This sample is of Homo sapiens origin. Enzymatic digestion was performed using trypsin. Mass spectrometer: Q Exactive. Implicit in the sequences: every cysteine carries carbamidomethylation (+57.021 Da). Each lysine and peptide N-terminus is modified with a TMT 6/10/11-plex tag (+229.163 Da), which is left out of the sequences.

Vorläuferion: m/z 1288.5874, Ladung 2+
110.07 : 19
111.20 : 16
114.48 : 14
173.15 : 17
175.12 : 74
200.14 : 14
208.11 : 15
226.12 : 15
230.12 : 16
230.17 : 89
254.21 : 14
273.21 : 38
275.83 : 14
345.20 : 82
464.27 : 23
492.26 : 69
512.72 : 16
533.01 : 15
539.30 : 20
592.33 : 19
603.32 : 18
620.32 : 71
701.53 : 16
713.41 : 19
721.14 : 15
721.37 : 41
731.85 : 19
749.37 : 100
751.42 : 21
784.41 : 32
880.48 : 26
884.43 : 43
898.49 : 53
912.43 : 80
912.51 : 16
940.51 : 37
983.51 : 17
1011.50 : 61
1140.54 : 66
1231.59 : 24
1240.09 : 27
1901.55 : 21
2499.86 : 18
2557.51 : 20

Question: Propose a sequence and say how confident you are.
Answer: DFQEYVEPGEDFPAS(ph)PQRR
Est. probability: 99%

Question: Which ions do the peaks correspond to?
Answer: 175.12 y1 +R; 345.20 b1 +D; 492.26 b2 +F; 620.32 b3 +Q; 749.37 b4 +E; 912.43 b5 +Y; 1011.50 b6 +V; 1140.54 b7 +E; 539.30 y4-NH3; 940.51 y8-H3PO4; 464.27 a2; 592.33 a3; 721.37 a4; 884.43 a5; 983.51 a6; 226.12 internal-PQ; 230.17 intact tag